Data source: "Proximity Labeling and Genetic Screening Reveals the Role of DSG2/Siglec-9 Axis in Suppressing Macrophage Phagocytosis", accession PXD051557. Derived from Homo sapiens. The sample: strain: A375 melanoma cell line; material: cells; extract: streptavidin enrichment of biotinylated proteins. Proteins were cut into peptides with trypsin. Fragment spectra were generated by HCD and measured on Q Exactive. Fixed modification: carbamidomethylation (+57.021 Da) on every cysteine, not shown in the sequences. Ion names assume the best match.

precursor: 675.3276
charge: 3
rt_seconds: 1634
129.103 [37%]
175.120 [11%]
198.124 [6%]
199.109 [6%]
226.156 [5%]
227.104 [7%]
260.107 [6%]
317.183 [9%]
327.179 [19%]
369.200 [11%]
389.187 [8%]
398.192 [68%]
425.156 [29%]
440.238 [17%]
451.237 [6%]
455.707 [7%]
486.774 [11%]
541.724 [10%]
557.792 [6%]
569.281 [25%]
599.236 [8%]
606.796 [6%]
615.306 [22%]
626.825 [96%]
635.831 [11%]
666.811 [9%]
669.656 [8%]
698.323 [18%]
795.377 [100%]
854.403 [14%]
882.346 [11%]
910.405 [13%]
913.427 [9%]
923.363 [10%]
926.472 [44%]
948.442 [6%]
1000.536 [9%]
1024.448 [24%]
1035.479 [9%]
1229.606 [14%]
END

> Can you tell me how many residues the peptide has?
18 residues.

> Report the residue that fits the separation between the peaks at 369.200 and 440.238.
The spacing of 71.038 matches alanine (A), whose residue mass is 71.037.

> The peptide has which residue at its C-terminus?
R, that is, arginine.

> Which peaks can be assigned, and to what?
175.120: y1, 369.200: y3, 440.238: y4, 569.281: y5, 698.323: y6, 795.377: y7, 398.192: y7²⁺, 910.405: y8, 455.707: y8²⁺, 1024.448: y9, 854.403: y15²⁺, 948.442: y17²⁺, 317.183: b3, 451.237: b8²⁺, 1000.536: b9, 557.792: b10²⁺, 1229.606: b11, 615.306: b11²⁺, 389.187: y7-H2O²⁺, 198.124: b2-H2O, 199.109: b2-NH3, 606.796: b11-NH3²⁺, 669.656: prec-NH3³⁺, 226.156: int(PK), 227.104: int(PE)

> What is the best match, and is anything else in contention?
KSTPKEETVNDPEEAGHR (99%)